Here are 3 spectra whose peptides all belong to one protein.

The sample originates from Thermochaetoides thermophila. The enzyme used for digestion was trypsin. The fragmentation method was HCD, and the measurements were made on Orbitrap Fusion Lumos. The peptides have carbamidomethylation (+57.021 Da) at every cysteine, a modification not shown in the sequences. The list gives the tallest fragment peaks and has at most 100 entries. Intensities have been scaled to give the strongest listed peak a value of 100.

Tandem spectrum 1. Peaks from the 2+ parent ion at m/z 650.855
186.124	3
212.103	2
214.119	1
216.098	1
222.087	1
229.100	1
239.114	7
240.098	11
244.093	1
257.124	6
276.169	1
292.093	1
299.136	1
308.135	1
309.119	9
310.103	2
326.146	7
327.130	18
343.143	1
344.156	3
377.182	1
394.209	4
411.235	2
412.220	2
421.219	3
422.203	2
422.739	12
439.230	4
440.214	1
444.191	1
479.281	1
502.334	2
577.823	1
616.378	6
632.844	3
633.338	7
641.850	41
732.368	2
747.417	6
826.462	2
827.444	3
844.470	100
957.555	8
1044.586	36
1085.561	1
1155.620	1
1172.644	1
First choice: QQSLPMNTIIR (high, 99%)
Assignments: 844.470 [y7+], 641.850 [parent-H2O++], 1044.586 [y9+], 327.130 [b3-NH3+], 422.739 [y7++], 240.098 [b2-NH3+], 957.555 [y8+], 239.114 [b2-H2O+], 326.146 [b3-H2O+], 616.378 [y5+], 257.124 [b2+], 747.417 [y6+], 439.230 [b4-H2O+], 827.444 [y7-NH3+], 344.156 [b3+], 502.334 [y4+], 826.462 [y7-H2O+], 444.191 [internal-PMNT], 1172.644 [y10+], 229.100 [internal-PM], 1155.620 [y10-NH3+], 479.281 [y8++], 440.214 [b4-NH3+], 216.098 [internal-QS], 577.823 [y10-H2O++], 343.143 [internal-PMN]

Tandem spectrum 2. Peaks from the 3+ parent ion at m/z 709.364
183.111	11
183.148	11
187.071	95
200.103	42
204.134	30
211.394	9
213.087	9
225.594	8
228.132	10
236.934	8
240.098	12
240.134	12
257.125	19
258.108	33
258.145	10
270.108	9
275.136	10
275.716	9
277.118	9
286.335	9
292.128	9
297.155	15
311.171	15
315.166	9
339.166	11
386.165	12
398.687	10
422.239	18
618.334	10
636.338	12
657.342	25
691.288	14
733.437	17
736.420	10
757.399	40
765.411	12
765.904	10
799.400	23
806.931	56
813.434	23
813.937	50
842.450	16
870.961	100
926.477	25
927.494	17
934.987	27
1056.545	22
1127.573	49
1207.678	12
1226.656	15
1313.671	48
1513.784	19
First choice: DAAQGAVSLSVAEKYVDAFGK (high, 99%)
Assignments: 870.961 [y17++], 187.071 [b2+], 806.931 [y15++], 1127.573 [y10+], 1313.671 [y12+], 200.103 [internal-AQ], 757.399 [y14++], 258.108 [b3+], 204.134 [y2+], 934.987 [y18++], 657.342 [y12++], 926.477 [y18-NH3++], 799.400 [y7+], 1056.545 [y9+], 1513.784 [y14+], 257.125 [internal-AQG], 422.239 [y4+], 927.494 [y8+], 842.450 [y16++], 1226.656 [y11+], 636.338 [y6+], 386.165 [b4+], 240.134 [internal-EK-H2O], 240.098 [b3-H2O+], 228.132 [internal-GAV], 258.145 [internal-EK], 315.166 [internal-GAVS]

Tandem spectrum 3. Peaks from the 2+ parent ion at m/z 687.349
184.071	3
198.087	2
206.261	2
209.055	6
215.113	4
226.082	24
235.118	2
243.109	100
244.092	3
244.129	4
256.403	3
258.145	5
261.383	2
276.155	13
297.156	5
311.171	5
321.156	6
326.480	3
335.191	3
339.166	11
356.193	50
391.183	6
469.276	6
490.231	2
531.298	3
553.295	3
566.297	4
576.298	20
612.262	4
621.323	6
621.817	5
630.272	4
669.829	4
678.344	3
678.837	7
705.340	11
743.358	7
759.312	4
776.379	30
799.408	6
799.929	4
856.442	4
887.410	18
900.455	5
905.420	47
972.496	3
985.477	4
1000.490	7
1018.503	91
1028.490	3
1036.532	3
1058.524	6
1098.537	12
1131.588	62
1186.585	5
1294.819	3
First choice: NQIIEAEGKDEK (high, 99%)
Assignments: 243.109 [b2+], 1018.503 [y9+], 1131.588 [y10+], 356.193 [b3+], 905.420 [y8+], 776.379 [y7+], 226.082 [b2-NH3+], 576.298 [y5+], 887.410 [y8-H2O+], 276.155 [y2+], 1098.537 [b10+], 339.166 [b3-NH3+], 705.340 [y6+], 1000.490 [y9-H2O+], 678.837 [parent-NH3++], 469.276 [b4+], 621.323 [y11-H2O++], 391.183 [y3+], 258.145 [y2-H2O+], 621.817 [y11-NH3++], 566.297 [y10++], 244.129 [internal-KD], 215.113 [a2+], 678.344 [parent-H2O++]

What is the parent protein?
Prohibitin-like protein (CTHT_0041710, G0SAB8, Chaetomium thermophilum).

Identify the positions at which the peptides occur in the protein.
QQSLPMNTIIR (81-91), DAAQGAVSLSVAEKYVDAFGK (322-342), NQIIEAEGKDEK (389-400).

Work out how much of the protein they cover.
In residues: 44 of 421, or 10%.